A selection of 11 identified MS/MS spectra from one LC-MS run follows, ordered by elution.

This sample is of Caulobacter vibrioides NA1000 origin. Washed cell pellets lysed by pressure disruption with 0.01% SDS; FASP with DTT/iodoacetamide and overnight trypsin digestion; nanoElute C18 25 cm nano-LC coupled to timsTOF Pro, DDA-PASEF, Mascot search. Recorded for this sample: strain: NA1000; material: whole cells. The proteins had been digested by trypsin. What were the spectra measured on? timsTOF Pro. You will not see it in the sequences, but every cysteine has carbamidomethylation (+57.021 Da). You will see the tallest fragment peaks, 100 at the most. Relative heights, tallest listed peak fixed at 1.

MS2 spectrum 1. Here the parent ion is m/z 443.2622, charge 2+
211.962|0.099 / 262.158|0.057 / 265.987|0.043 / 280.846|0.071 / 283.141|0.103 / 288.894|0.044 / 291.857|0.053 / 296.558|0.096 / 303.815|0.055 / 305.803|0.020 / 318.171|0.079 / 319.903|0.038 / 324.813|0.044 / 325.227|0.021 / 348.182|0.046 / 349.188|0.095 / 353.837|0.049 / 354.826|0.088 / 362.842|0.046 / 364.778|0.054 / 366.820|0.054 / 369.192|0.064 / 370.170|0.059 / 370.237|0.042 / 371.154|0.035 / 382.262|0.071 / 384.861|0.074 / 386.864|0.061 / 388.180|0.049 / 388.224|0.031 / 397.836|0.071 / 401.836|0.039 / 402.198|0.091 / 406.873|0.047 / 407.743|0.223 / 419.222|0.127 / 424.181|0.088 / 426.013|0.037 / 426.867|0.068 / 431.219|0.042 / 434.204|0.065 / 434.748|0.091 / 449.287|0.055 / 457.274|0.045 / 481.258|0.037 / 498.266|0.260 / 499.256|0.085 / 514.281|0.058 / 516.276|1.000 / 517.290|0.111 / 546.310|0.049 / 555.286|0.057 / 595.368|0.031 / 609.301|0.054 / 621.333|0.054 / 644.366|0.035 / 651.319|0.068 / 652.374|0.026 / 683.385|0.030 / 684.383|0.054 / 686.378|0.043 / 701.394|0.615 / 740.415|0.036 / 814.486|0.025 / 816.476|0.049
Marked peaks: 348.18 -> y(3) +NSK, 419.22 -> y(4) +A, 516.28 -> y(5) +P, 644.37 -> y(6) +K, 701.39 -> y(7) +G, 814.49 -> y(8) +L, 407.74 -> y(8)²⁺, 652.37 -> b(7), 402.20 -> y(4)-NH3, 498.27 -> y(5)-H2O, 499.26 -> y(5)-NH3, 683.39 -> y(7)-H2O, 449.29 -> b(5)-H2O, 434.75 -> precursor-NH3²⁺, 283.14 -> internal PAN, 370.17 -> internal PANS
Best candidate: ALGKPANSK
Confidence: 99%
Modifications: none | Chemical formula: C38H68N12O12 | Share of listed intensity explained: 51% | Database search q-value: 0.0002 | Species: Caulobacter vibrioides

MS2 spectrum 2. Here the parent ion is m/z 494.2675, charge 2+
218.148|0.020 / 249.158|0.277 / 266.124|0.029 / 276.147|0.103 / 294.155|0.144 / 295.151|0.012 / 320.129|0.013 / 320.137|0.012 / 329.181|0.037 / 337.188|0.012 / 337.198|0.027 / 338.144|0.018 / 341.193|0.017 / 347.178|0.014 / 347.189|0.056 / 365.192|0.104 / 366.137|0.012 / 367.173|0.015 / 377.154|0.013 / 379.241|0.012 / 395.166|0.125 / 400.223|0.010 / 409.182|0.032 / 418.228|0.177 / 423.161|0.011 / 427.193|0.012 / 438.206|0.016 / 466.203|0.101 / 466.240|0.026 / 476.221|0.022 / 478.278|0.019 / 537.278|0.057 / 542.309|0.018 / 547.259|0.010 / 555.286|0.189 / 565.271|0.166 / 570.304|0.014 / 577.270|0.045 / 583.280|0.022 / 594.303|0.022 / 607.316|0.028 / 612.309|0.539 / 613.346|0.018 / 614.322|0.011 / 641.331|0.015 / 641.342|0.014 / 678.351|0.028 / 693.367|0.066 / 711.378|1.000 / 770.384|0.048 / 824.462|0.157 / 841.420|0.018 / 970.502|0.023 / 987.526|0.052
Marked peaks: 218.15 -> y(2) +AK, 347.19 -> y(3) +E, 418.23 -> y(4) +A, 555.29 -> y(5) +H, 612.31 -> y(6) +G, 711.38 -> y(7) +V, 824.46 -> y(8) +I, 570.30 -> b(5), 641.34 -> b(6) +A, 770.38 -> b(7) +E, 841.42 -> b(8) +A, 329.18 -> y(3)-H2O, 400.22 -> y(4)-H2O, 537.28 -> y(5)-H2O, 594.30 -> y(6)-H2O, 693.37 -> y(7)-H2O, 249.16 -> a(2), 542.31 -> a(5), 613.35 -> a(6), 987.53 -> precursor, 266.12 -> internal GHA, 294.16 -> internal VGH, 320.14 -> internal HAE-H2O, 338.14 -> internal HAE, 365.19 -> internal VGHA, 395.17 -> internal GHAE, 409.18 -> internal HAEA
Best candidate: YIVGHAEAK
Confidence: 99%
Modifications: none | Chemical formula: C45H70N12O13 | Share of listed intensity explained: 80% | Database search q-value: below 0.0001 | Species: Caulobacter vibrioides

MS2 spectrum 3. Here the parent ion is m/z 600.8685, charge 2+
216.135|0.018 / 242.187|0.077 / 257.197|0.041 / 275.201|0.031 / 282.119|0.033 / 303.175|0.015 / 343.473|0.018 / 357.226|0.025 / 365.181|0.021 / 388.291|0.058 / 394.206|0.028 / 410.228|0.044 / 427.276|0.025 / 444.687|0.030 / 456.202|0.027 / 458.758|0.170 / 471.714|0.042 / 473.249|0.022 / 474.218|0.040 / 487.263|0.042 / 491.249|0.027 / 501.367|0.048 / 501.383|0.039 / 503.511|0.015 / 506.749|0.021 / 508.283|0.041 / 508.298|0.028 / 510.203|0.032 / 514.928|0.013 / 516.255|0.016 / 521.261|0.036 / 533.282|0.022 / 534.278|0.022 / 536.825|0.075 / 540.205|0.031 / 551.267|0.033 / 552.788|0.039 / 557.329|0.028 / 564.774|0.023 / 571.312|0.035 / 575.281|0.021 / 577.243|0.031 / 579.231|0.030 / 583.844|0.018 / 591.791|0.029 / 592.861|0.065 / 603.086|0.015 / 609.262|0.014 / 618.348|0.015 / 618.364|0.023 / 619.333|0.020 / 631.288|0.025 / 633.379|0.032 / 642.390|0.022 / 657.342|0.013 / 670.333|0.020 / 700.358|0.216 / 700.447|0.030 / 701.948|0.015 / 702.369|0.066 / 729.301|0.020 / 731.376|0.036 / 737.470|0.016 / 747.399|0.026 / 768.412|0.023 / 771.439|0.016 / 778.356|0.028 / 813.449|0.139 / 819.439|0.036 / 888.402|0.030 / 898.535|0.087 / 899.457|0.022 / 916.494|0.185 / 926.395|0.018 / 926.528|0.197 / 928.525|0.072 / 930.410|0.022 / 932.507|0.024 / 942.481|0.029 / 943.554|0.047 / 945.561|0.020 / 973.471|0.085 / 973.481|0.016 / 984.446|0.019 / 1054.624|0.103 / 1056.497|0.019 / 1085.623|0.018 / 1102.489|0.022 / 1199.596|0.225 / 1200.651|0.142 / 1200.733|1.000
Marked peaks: 388.29 -> y(3) +IKK, 945.56 -> y(8), 700.36 -> b(6), 813.45 -> b(7) +L, 926.53 -> b(8) +I, 1054.62 -> b(9) +K, 257.20 -> y(2)-H2O, 928.53 -> y(8)-NH3, 357.23 -> a(3), 898.54 -> a(8), 1200.73 -> precursor
Best candidate: VRETVDLIKK
Confidence: 98%
Modifications: none | Chemical formula: C53H97N15O16 | Share of listed intensity explained: 40% | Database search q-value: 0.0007 | Species: Caulobacter vibrioides

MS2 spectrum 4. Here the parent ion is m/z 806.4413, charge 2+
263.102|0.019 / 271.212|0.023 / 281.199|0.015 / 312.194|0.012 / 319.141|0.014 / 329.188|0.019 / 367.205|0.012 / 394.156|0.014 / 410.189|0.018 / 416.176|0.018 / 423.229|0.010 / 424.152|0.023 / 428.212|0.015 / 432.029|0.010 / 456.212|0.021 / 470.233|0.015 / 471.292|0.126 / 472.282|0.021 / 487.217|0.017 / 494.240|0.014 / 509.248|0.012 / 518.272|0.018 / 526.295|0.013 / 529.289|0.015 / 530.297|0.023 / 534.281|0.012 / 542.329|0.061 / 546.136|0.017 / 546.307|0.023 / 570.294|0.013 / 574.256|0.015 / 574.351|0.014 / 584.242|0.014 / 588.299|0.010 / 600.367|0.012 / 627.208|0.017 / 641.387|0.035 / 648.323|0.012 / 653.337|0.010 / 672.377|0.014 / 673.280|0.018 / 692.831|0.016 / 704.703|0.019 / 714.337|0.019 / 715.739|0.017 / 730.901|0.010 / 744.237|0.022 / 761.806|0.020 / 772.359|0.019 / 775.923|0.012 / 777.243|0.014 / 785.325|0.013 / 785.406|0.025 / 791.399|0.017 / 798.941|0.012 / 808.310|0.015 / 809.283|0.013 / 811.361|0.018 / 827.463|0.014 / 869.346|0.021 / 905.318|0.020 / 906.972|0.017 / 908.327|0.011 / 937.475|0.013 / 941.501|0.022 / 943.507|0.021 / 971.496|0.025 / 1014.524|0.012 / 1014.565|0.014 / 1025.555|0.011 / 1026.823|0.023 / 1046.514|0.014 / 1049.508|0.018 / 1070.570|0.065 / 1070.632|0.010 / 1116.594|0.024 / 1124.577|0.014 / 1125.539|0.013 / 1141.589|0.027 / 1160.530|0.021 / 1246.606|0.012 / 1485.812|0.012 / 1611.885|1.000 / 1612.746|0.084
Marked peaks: 471.29 -> y(4), 542.33 -> y(5) +A, 641.39 -> y(6) +V, 827.46 -> y(7) +W, 529.29 -> b(5), 785.41 -> b(8) +ANA, 971.50 -> b(9) +W, 1070.57 -> b(10) +V, 1141.59 -> b(11) +A, 648.32 -> y(12)-H2O²⁺, 281.20 -> b(3)-H2O, 1124.58 -> b(11)-NH3, 271.21 -> a(3)
Best candidate: KAVTEANAWVAPNLK
Confidence: 90%
Modifications: none | Chemical formula: C73H118N20O21 | Share of listed intensity explained: 17% | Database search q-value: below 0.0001 | Species: Caulobacter vibrioides

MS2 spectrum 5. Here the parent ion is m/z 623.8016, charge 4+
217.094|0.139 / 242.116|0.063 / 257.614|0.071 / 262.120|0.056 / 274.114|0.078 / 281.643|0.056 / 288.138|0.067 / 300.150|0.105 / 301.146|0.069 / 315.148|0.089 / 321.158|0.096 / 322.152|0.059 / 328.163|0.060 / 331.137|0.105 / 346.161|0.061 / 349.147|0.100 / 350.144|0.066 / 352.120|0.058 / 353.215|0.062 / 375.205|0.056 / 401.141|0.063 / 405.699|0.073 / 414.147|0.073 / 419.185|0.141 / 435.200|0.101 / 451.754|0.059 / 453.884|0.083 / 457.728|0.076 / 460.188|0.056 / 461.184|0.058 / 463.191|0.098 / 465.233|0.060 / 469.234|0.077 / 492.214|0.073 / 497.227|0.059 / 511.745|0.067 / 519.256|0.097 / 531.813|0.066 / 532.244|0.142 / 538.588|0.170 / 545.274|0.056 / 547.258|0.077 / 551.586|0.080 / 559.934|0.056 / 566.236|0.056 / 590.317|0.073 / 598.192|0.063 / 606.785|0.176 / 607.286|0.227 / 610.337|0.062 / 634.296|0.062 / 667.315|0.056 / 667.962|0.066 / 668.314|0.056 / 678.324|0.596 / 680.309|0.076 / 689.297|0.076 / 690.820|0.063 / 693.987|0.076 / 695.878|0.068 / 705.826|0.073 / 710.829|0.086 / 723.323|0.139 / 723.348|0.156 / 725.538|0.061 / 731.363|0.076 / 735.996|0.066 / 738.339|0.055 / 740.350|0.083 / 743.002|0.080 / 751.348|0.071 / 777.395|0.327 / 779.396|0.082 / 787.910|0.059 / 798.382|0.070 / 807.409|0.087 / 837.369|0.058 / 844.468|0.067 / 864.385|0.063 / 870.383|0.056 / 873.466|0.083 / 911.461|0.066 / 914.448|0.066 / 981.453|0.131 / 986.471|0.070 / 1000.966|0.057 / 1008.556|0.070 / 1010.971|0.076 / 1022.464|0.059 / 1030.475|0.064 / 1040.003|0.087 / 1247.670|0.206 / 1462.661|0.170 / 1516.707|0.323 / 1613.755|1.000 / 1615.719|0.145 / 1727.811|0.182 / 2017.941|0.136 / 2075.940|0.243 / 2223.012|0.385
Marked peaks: 607.29 -> y(5), 678.32 -> y(6) +A, 777.40 -> y(7) +V, 914.45 -> y(8) +H, 457.73 -> y(8)²⁺, 1516.71 -> y(14), 1613.76 -> y(15) +P, 538.59 -> y(15)³⁺, 1727.81 -> y(16) +N, 981.45 -> y(18)²⁺ +SF, 2075.94 -> y(20) +GG, 2223.01 -> y(21) +F, 798.38 -> y(23)³⁺ +GL, 1000.97 -> y(19)-H2O²⁺, 262.12 -> internal FGG, 331.14 -> internal SFN-H2O, 346.16 -> internal HAH, 349.15 -> internal SFN, 375.21 -> internal GLFG, 435.20 -> internal PAHE
Best candidate: VGLFGGSFNPAHEGHAHVAETAMR
Confidence: 99%
Modifications: none | Chemical formula: C109H162N34O32S | Share of listed intensity explained: 40% | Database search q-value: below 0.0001 | Species: Caulobacter vibrioides

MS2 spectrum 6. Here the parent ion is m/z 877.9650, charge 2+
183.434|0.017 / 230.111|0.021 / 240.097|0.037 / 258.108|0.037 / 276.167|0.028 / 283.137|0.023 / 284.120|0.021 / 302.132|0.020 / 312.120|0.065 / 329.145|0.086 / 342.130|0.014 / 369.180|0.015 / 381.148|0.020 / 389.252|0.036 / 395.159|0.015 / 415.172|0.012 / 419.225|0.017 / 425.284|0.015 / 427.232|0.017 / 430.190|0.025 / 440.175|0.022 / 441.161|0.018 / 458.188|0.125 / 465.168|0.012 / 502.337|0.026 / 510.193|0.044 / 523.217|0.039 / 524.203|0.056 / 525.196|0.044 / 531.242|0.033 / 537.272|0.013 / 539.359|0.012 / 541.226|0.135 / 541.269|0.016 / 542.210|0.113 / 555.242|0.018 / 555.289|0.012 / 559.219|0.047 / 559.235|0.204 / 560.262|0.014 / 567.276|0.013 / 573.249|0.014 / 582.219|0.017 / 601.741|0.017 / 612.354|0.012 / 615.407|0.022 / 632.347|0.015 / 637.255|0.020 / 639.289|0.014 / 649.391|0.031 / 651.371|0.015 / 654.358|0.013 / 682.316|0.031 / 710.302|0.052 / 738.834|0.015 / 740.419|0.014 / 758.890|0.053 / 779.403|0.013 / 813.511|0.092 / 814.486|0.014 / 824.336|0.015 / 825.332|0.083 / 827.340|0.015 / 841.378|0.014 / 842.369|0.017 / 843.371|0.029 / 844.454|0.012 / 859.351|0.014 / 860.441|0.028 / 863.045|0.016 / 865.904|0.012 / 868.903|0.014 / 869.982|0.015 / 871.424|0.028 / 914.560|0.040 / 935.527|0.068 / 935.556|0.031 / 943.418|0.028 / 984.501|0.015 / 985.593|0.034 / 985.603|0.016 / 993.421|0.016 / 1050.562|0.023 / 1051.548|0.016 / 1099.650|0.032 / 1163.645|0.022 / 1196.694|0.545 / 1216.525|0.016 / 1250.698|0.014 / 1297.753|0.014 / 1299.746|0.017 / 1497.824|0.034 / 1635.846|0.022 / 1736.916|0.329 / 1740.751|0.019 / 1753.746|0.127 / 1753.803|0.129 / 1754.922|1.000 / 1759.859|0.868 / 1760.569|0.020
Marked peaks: 276.17 -> y(2) +TR, 389.25 -> y(3) +L, 502.34 -> y(4) +I, 615.41 -> y(5) +L, 813.51 -> y(7) +PT, 914.56 -> y(8) +T, 985.60 -> y(9) +A, 1099.65 -> y(11) +GG, 1196.69 -> y(12) +P, 1297.75 -> y(13) +T, 1497.82 -> y(15) +AE, 258.11 -> b(2) +QE, 329.15 -> b(3) +A, 458.19 -> b(4) +E, 559.24 -> b(5) +T, 841.38 -> b(9), 740.42 -> y(15)-H2O²⁺, 240.10 -> b(2)-H2O, 312.12 -> b(3)-NH3, 440.18 -> b(4)-H2O, 441.16 -> b(4)-NH3, 541.23 -> b(5)-H2O, 542.21 -> b(5)-NH3, 824.34 -> b(9)-NH3, 230.11 -> a(2), 430.19 -> a(4), 531.24 -> a(5), 1754.92 -> precursor, 302.13 -> internal AET
Best candidate: QEAETPGGATPTLILTR
Confidence: 99%
Modifications: none | Chemical formula: C75H127N21O27 | Share of listed intensity explained: 49% | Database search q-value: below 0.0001 | Species: Caulobacter vibrioides

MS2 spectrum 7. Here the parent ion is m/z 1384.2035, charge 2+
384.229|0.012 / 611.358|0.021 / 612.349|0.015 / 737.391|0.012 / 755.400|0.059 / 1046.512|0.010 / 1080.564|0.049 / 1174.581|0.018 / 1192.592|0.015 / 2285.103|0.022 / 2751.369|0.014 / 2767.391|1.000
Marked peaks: 1046.51 -> y(9), 1174.58 -> y(11) +GA, 2285.10 -> y(22), 1192.59 -> y(23)²⁺ +V, 384.23 -> b(4), 611.36 -> b(6) +VQ, 755.40 -> b(8) +GS, 1080.56 -> b(11) +PLD, 737.39 -> b(8)-H2O, 2767.39 -> precursor
Best candidate: VNAVVQGSPLDPATMIGAQASEEQLNK
Confidence: 90%
Modifications: none | Chemical formula: C117H195N33O42S | Share of listed intensity explained: 98% | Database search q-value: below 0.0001 | Species: Caulobacter vibrioides

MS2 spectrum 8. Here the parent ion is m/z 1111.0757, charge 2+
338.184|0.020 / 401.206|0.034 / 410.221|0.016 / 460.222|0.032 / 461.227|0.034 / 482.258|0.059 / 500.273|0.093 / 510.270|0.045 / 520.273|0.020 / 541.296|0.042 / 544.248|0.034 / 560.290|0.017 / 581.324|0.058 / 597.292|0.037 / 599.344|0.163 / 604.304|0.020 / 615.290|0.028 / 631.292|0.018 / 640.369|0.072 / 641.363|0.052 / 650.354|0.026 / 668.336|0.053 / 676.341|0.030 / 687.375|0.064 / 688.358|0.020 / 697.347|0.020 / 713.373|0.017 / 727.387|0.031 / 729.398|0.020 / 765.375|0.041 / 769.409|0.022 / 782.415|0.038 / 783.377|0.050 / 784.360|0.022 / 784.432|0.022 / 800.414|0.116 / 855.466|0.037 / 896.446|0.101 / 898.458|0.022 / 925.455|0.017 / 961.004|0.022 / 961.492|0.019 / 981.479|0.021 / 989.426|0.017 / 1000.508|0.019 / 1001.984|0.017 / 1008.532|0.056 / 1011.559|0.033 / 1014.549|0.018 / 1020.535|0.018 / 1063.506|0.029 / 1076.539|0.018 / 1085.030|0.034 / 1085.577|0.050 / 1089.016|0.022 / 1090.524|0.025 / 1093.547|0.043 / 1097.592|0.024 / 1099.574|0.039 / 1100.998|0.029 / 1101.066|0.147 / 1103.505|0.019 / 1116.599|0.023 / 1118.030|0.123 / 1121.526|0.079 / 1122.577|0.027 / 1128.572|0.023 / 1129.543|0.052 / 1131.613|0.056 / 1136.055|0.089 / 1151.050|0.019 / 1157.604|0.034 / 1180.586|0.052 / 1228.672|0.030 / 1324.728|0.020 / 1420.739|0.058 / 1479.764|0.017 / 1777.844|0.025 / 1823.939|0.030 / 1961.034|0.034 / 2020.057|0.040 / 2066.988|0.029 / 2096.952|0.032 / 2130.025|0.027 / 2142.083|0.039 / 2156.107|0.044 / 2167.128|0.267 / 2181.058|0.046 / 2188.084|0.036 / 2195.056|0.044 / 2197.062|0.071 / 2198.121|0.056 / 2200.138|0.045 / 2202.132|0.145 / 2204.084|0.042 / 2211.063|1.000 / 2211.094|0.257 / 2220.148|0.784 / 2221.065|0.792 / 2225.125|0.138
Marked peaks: 338.18 -> y(2) +YR, 510.27 -> y(4) +TA, 597.29 -> y(5) +S, 668.34 -> y(6) +A, 783.38 -> y(7) +D, 896.45 -> y(8) +I, 1420.74 -> y(13), 961.00 -> y(18)²⁺, 2020.06 -> y(19) +V, 500.27 -> b(5), 599.34 -> b(6) +V, 800.41 -> b(8) +SN, 1324.73 -> b(13), 482.26 -> b(5)-H2O, 581.32 -> b(6)-H2O, 782.42 -> b(8)-H2O, 2220.15 -> precursor
Best candidate: EAVSLVSNPNTVIIDASTAYR via the M+1 peak
Confidence: 90%
Modifications: none | Chemical formula: C96H158N26O34 | Share of listed intensity explained: 25%

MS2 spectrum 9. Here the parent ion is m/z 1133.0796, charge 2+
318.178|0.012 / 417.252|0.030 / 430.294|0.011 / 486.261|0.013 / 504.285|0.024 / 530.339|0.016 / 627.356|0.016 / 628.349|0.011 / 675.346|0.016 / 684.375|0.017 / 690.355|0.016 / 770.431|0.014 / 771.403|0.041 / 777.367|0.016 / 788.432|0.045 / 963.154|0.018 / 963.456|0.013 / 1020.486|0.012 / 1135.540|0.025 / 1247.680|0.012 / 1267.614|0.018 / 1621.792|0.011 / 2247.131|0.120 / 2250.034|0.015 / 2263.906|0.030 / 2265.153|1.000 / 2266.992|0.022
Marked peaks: 504.29 -> y(4), 690.36 -> y(6) +GE, 777.37 -> y(7) +S, 1267.61 -> y(13), 1621.79 -> y(17), 318.18 -> b(3) +FGI, 417.25 -> b(4) +V, 530.34 -> b(5) +L, 788.43 -> b(8) +NGS, 486.26 -> y(4)-H2O, 627.36 -> b(6)-NH3, 684.38 -> b(7)-NH3, 770.43 -> b(8)-H2O, 771.40 -> b(8)-NH3, 2265.15 -> precursor
Best candidate: FGIVLNGSPLFTGGAGSGESEIR
Confidence: 90%
Modifications: none | Chemical formula: C100H157N27O33 | Share of listed intensity explained: 81% | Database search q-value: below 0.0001 | Species: Caulobacter vibrioides

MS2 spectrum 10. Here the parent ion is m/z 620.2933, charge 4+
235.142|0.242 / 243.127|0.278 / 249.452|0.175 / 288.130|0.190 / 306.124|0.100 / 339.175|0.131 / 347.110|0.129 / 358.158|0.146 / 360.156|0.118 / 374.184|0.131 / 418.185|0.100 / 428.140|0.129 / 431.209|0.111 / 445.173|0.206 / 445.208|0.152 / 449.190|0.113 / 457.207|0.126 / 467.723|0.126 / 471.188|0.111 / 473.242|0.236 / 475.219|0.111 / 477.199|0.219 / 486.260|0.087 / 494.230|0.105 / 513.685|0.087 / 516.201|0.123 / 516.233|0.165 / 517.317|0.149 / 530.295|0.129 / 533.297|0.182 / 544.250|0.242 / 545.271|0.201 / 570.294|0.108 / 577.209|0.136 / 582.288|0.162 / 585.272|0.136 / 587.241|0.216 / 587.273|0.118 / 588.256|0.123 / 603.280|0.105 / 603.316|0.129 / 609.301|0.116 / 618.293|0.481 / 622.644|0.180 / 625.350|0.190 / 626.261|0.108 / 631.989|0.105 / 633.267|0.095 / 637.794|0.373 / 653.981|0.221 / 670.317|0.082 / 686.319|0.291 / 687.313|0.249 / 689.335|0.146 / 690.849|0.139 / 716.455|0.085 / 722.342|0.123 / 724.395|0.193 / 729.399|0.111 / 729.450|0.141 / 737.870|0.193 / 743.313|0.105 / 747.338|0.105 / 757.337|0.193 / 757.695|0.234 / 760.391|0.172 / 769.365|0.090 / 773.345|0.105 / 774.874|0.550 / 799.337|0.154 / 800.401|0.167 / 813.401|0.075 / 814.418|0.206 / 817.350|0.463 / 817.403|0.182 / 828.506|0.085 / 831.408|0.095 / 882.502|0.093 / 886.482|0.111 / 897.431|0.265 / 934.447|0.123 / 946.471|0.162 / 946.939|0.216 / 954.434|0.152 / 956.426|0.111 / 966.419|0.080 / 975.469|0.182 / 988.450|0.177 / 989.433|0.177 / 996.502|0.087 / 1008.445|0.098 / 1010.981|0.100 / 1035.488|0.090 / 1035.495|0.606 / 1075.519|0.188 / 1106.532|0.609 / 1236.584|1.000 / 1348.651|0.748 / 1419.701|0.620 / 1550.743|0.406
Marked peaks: 603.32 -> y(5), 934.45 -> y(8) +GHH, 467.72 -> y(8)²⁺, 1035.50 -> y(9) +T, 1106.53 -> y(10) +A, 618.29 -> y(11)²⁺ +E, 1348.65 -> y(12) +L, 1419.70 -> y(13) +A, 774.87 -> y(14)²⁺ +E, 831.41 -> y(15)²⁺ +L, 946.47 -> y(17)²⁺ +VM, 1010.98 -> y(18)²⁺ +E, 1075.52 -> y(19)²⁺ +E, 587.24 -> b(5), 686.32 -> b(6) +V, 817.35 -> b(7) +M, 799.34 -> b(7)-H2O, 358.16 -> internal EEV, 360.16 -> internal EVM, 445.17 -> internal WEE, 445.21 -> internal MLEA, 457.21 -> internal QEAQ, 473.24 -> internal EVML
Best candidate: AAWEEVMLEALEATGHHQEAQK
Confidence: 90%
Modifications: none | Chemical formula: C107H164N30O36S | Share of listed intensity explained: 35% | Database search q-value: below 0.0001 | Species: Caulobacter vibrioides

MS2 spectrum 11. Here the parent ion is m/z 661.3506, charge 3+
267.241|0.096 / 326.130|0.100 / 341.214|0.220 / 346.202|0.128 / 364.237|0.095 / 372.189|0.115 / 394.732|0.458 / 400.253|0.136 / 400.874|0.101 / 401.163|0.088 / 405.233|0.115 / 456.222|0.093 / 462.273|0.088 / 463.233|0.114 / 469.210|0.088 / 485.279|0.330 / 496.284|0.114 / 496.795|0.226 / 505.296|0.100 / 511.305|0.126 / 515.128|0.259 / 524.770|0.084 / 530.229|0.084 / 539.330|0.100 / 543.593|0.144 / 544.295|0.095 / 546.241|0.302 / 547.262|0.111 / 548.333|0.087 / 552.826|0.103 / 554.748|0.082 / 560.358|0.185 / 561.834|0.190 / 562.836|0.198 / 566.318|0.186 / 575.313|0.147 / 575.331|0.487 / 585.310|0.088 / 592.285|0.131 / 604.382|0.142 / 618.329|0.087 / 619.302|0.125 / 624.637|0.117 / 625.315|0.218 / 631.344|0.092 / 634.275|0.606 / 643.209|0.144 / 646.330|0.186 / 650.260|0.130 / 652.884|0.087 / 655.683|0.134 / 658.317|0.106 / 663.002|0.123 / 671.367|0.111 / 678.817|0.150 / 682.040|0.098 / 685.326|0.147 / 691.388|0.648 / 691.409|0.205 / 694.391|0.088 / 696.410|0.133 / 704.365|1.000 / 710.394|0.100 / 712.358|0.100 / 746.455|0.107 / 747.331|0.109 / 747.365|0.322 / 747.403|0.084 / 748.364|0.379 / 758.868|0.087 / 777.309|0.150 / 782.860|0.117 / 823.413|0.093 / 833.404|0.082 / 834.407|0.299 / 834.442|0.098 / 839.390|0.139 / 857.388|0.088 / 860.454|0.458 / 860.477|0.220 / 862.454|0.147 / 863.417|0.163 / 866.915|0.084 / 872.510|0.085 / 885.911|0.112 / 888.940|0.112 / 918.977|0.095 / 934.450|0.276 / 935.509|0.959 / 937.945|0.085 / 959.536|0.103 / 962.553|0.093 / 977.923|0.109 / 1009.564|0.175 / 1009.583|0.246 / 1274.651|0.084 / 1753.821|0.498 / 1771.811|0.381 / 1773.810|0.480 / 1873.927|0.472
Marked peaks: 575.31 -> y(4), 704.37 -> y(5) +E, 833.40 -> y(6) +E, 934.45 -> y(7) +T, 646.33 -> y(10)²⁺ +PFI, 364.24 -> b(3) +LLH, 560.36 -> b(5) +PV, 691.39 -> b(6) +M, 346.20 -> b(6)²⁺, 394.73 -> b(7)²⁺ +P, 935.51 -> b(8) +F, 575.33 -> b(10)²⁺ +IT, 1274.65 -> y(10)-NH3, 566.32 -> b(10)-H2O²⁺, 655.68 -> precursor-NH3³⁺
Best candidate: LLHPVMPFITEELWEK
Confidence: 99%
Modifications: none | Chemical formula: C95H144N20O24S | Share of listed intensity explained: 27% | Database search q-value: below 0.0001 | Species: Caulobacter vibrioides